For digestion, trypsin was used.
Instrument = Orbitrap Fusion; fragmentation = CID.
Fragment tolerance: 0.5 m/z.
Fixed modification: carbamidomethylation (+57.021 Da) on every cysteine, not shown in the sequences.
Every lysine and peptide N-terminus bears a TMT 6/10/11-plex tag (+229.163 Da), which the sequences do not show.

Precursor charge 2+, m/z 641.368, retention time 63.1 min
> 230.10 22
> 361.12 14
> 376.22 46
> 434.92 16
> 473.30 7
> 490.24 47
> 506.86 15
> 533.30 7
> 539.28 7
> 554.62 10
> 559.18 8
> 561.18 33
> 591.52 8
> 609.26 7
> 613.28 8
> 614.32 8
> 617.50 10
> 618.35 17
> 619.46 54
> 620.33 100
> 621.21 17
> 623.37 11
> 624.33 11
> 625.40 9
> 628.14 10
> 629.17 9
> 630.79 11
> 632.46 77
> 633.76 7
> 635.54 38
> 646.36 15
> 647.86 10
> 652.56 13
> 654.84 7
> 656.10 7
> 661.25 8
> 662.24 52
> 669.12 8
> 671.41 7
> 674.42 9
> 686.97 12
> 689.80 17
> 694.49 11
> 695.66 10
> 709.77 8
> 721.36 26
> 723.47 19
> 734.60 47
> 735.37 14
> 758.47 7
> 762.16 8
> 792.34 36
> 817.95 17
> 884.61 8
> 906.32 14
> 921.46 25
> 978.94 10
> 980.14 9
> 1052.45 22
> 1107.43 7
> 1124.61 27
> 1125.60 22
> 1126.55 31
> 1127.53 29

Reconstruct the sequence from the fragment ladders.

Neutral mass 1280.721 Da (precursor m/z 641.368, 2+).

Stepping through the y ions from the C-terminus, beginning from water plus a proton (19.018):
y1 376.22: +357.20 = K(+229.16)
y3 620.33: +244.11 = a mass that would fit D + E, or F + P, or L/I + M, or M(+15.99) + P
y4 721.36: +101.03 = T
y5 792.34: +70.98 = A
y6 921.46: +129.12 = E
From the last y ion up to MH+: 360.27 = M with the terminal +229.16

b ladder, read from the N-terminal end, beginning with a proton (1.007):
b1 361.12: +360.11 = M with the terminal +229.16
b2 490.24: +129.12 = E
b3 561.18: +70.94 = A
b4 662.24: +101.06 = T
b6 906.32: +244.08 = a mass that would fit D + E, or F + P, or L/I + M, or M(+15.99) + P
From the final b ion to the full peptide (MH+, water subtracted): 357.40 = K(+229.16)

That gives MEAT[244.08]K; these steps do not settle the rest.

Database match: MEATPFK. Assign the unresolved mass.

244.08: PF, 244.121 by calculation
Peptide mass: 1280.720 Da (calculated).

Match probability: 0.99
Fragment annotation: 620.33 (y3); 632.46 (prec-H2O²⁺); 662.24 (b4); 490.24 (b2); 376.22 (y1); 792.34 (y5); 561.18 (b3); 721.36 (y4); 921.46 (y6); 621.21 (y3 13C); 906.32 (b6); 361.12 (b1); 533.30 (a3)